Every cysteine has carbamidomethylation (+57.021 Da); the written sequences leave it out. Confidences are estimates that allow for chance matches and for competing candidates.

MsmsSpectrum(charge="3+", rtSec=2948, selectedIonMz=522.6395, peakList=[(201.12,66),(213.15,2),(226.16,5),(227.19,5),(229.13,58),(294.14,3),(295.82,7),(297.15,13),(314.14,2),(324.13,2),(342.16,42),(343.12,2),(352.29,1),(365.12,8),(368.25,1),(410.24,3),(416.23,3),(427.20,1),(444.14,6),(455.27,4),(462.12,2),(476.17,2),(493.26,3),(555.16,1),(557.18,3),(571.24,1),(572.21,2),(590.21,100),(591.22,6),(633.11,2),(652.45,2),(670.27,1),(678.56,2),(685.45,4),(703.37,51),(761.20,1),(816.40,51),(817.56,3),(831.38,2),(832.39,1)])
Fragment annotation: b2 (213.15); b6^2 (297.15); b3-18 (294.14)
Assignment: VIVLPALVQGENASR (confidence 90%)
Mods: none
Calculated monoisotopic mass: 1564.8937 Da
Error: +1.9 ppm
Matched intensity: 4%
Backbone bonds with an ion: 2 of 14
From protein: Exodeoxyribonuclease 7 large subunit (xseA, P54521)
Position in protein: 168-182
Species: Bacillus subtilis
Observed mass: 1564.897 Da

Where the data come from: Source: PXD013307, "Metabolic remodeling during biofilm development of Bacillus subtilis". The sample was obtained from Bacillus subtilis subsp. subtilis NCIB 3610 = ATCC 6051 = DSM 10. The sample: strain: NCIB 3610; material: pellicle biofilm cells; time: 32 h. Proteins were cut into peptides with trypsin. The fragments were produced by HCD. Low-resolution MS/MS; allow 0.5 m/z on fragment masses.